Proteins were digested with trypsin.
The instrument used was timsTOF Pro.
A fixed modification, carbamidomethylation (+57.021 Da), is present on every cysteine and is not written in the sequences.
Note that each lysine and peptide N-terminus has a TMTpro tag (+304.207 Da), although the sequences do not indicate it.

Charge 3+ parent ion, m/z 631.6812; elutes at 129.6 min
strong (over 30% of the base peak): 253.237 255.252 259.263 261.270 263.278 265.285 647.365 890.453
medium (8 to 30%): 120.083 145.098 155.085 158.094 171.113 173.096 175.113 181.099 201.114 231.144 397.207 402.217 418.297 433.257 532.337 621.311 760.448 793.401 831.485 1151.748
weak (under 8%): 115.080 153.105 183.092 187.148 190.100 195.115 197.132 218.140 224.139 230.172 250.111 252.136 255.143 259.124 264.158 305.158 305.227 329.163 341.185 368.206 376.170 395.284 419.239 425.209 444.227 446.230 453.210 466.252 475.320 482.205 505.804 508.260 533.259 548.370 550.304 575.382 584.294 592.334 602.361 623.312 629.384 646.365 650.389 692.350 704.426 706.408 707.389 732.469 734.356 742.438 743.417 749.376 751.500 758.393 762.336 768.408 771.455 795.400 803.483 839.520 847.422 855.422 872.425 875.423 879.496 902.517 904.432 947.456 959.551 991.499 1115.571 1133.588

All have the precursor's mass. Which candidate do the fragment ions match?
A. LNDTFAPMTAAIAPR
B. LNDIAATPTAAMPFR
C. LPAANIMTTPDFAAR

LNDIAATPTAAMPFR, listed as B. Matched b and y ions stand at 3 for A, 14 for B and 2 for C.

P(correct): 0.99
Assigned peaks: 647.37 -> b(3), 890.45 -> y(8), 760.45 -> b(4), 120.08 -> imm F, 532.34 -> b(2), 831.49 -> b(5), 793.40 -> y(7), 621.31 -> y(5), 397.21 -> y(7)^2, 418.30 -> b(1), 402.22 -> y(3)-NH3, 158.09 -> y(1)-NH3, 692.35 -> y(6), 902.52 -> b(6), 533.26 -> y(4)-NH3, 991.50 -> y(9), 1133.59 -> y(11), 743.42 -> b(4)-NH3, 419.24 -> y(3), 1115.57 -> y(11)-H2O, 305.16 -> y(2)-NH3, 742.44 -> b(4)-H2O, 376.17 -> internal-MPF